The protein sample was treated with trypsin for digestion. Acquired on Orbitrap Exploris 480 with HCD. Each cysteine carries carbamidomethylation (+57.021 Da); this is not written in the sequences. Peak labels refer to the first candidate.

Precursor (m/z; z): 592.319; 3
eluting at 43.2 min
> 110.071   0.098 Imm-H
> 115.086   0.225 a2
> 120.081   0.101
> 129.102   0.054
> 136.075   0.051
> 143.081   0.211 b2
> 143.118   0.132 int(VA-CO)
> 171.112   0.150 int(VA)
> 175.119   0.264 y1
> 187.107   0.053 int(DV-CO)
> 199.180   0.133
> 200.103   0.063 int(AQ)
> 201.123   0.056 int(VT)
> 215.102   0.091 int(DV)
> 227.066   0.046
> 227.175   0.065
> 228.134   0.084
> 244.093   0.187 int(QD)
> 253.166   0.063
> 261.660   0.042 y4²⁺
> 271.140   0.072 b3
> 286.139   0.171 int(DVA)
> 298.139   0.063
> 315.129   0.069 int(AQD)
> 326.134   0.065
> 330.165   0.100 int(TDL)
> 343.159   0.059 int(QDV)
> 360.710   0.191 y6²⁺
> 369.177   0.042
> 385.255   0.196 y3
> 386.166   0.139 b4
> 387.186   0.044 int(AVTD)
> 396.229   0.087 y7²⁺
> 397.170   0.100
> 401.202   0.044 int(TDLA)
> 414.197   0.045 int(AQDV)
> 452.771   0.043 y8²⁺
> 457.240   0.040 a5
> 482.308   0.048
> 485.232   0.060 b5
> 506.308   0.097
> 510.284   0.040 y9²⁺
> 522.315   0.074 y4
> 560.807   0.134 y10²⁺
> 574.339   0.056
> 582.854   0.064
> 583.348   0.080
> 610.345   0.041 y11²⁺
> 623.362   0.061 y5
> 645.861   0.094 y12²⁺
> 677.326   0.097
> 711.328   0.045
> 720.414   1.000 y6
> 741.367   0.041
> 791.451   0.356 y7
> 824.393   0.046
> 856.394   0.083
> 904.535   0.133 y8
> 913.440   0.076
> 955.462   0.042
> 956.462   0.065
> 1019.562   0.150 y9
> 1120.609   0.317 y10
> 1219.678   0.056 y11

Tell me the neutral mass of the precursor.
The calculation (m/z − 1.00728) × 3 returns 1773.935 Da.

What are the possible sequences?
AAQDVAVTDLAPTHPIR, very strong, 99%

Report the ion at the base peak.
Ion y6 is the peak at m/z 720.414: the last 6 residues (PTHPIR), charge 1+.